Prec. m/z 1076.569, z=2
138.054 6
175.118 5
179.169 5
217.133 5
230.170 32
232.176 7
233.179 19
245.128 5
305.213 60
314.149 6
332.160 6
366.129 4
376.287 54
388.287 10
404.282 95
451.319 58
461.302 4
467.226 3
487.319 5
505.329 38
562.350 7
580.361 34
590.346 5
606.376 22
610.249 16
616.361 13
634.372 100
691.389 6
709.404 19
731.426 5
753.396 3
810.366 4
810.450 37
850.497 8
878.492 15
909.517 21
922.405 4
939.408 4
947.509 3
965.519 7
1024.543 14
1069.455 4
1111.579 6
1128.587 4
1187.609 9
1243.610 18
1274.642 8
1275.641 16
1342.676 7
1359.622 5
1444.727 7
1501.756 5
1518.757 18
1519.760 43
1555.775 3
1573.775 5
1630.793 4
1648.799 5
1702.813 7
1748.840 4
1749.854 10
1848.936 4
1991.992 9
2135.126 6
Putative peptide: [TMTpro]-VTEPFSYDVTEEK[TMTpro]
Certainty: 99%
Modified residues: a TMTpro tag on the N-terminus and a TMTpro tag on K13; Molecular formula: C85[13C]14H152N16[15N]4O32; Explained intensity: 74%; Cleavages seen: 12 of 12; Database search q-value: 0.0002; From protein: Pyrin and HIN domain-containing protein 1 (Pyhin1, Q8BV49); Protein positions: 242-254; Species: Mus musculus; Residues whose order the peaks leave open: none
What each peak is:
451.319,y1
580.361,y2
709.404,y3
810.450,y4
909.517,y5
1024.543,y6
1187.609,y7
1274.642,y8
1518.757,y10
1748.840,y12
404.282,b1
505.329,b2
634.372,b3
731.426,b4
878.492,b5
965.519,b6
1128.587,b7
1243.610,b8
1342.676,b9
562.350,y2-H2O
691.389,y3-H2O
487.319,b2-H2O
616.361,b3-H2O
947.509,b6-H2O
376.287,a1
606.376,a3
850.497,a5
217.133,internal-PF-CO
245.128,internal-PF
314.149,internal-PFS-H2O
332.160,internal-PFS
366.129,internal-SYD
610.249,internal-PFSYD
305.213,tag ion

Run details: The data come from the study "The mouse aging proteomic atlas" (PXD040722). Sampled organism(s): Mus musculus. Conditions of this sample: strain: C57BL/6J; genotype: wild type; mixed in run: ages 6, 15, 24 and 30 months. Protease used: trypsin. The peptides were measured on Orbitrap Fusion Lumos.